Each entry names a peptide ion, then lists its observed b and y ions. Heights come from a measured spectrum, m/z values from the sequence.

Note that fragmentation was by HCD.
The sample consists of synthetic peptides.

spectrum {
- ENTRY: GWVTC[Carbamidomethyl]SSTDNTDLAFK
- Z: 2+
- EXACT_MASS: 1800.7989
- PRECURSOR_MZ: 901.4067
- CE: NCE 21
#M/Z,Abund %,Ion
147.11,19,y1
244.11,99,b2
294.18,43,y2
343.18,60,b3
365.22,43,y3
444.22,44,b4
478.30,14,y4
593.33,10,y5
604.25,22,b5
679.80,17,y12^2
691.29,17,b6
694.38,10,y6
730.32,80,y13^2
778.32,11,b7
779.86,63,y14^2
808.42,16,y7
872.90,15,y15^2
879.37,6,b8
923.45,30,y8
994.39,6,b9
1024.49,37,y9
1108.44,3,b10
1111.53,54,y10
1198.56,85,y11
1209.48,3,b11
1324.51,6,b12
1358.59,65,y12
1437.60,12,b13
1459.64,100,y13
1508.63,12,b14
1558.71,11,y14
}

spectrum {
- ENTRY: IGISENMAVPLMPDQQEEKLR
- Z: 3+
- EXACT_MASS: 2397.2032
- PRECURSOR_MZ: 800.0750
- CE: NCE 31
#M/Z,Abund %,Ion
171.11,12,b2
175.12,9,y1
284.20,3,b3
288.20,4,y2
371.23,3,b4
416.30,4,y3
465.75,3,y7^2
500.27,3,b5
523.27,4,y8^2
545.34,7,y4
571.79,42,y9^2
637.31,30,y10^2
674.38,6,y5
742.38,58,y12^2
745.35,3,b7
791.92,11,y13^2
802.44,10,y6
816.39,7,b8
915.46,11,b9
930.50,19,y7
1045.53,11,y8
1142.58,100,y9
1273.62,17,y10
1386.70,6,y11
1483.76,61,y12
1582.83,2,y13
}

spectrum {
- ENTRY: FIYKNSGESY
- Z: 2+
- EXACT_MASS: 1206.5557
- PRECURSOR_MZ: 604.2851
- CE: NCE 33
#M/Z,Abund %,Ion
182.08,100,y1
261.16,41,b2
269.11,84,y2
398.16,1,y3
405.71,1,b7^2
424.22,5,b3
455.18,1,y4
470.23,1,b8^2
542.21,2,y5
552.32,2,b4
656.25,8,y6
666.36,6,b5
753.39,3,b6
784.35,23,y7
810.41,5,b7
939.46,12,b8
947.41,73,y8
1026.49,4,b9
1060.49,5,y9
}

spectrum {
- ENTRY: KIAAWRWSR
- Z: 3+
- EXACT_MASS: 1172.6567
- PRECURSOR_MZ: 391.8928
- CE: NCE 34
#M/Z,Abund %,Ion
175.12,12,y1
262.15,3,y2
395.71,3,y5^2
431.23,7,y6^2
448.23,9,y3
466.75,91,y7^2
523.29,100,y8^2
}

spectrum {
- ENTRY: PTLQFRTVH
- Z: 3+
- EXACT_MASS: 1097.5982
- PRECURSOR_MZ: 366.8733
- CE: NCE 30
#M/Z,Abund %,Ion
156.08,100,y1
199.11,7,b2
255.15,4,y2
330.18,4,y5^2
356.19,3,y3
372.21,4,b6^2
394.21,15,y6^2
422.74,4,b7^2
440.25,1,b4
450.76,33,y7^2
501.28,33,y8^2
512.29,8,y4
659.36,40,y5
787.42,65,y6
900.51,4,y7
}

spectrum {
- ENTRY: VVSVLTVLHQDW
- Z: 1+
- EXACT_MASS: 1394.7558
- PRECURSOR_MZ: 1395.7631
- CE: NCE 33
#M/Z,Abund %,Ion
199.14,15,b2
205.10,15,y1
286.18,25,b3
385.24,15,b4
448.18,21,y3
498.33,11,b5
585.24,100,y4
599.38,26,b6
698.33,31,y5
698.44,9,b7
797.39,12,y6
811.53,5,b8
898.44,14,y7
948.59,18,b9
1011.53,8,y8
1076.65,17,b10
1191.67,19,b11
}